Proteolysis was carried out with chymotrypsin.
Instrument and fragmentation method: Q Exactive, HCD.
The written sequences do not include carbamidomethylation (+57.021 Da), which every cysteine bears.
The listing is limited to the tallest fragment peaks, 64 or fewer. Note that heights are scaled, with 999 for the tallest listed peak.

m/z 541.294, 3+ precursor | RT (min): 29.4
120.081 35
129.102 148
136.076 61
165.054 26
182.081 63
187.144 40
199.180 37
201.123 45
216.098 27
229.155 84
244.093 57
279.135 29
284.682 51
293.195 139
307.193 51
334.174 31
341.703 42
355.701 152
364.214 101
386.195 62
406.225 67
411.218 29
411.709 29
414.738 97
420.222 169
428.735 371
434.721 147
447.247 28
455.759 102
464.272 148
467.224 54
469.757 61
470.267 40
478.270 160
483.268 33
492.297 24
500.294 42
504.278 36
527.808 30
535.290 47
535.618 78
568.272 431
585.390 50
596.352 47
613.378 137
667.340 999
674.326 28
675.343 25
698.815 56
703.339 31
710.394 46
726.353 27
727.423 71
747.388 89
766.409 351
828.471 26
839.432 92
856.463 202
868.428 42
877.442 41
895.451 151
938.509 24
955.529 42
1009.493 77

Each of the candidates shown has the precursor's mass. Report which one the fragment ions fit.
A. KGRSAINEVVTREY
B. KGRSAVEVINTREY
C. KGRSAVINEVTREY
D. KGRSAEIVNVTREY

Option A, KGRSAINEVVTREY.

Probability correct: 99%
Peak identities:
* 136.076 = immonium Y
* 182.081 = y1
* 201.123 = internal-VT
* 216.098 = internal-NE-CO
* 244.093 = internal-NE
* 307.193 = b6(2+)
* 334.174 = y5(2+)
* 355.701 = b7-NH3(2+)
* 364.214 = b7(2+)
* 420.222 = b8-NH3(2+)
* 428.735 = b8(2+)
* 467.224 = y3
* 469.757 = b9-NH3(2+)
* 478.270 = b9(2+)
* 483.268 = b5-NH3
* 500.294 = b5
* 527.808 = b10(2+)
* 535.290 = precursor-H2O(3+)
* 535.618 = precursor-NH3(3+)
* 568.272 = y4
* 596.352 = b6-NH3
* 613.378 = b6
* 667.340 = y5
* 710.394 = b7-NH3
* 727.423 = b7
* 747.388 = y13(2+)
* 766.409 = y6
* 828.471 = a8
* 839.432 = b8-NH3
* 856.463 = b8
* 877.442 = y7-H2O
* 895.451 = y7
* 938.509 = b9-NH3
* 955.529 = b9
* 1009.493 = y8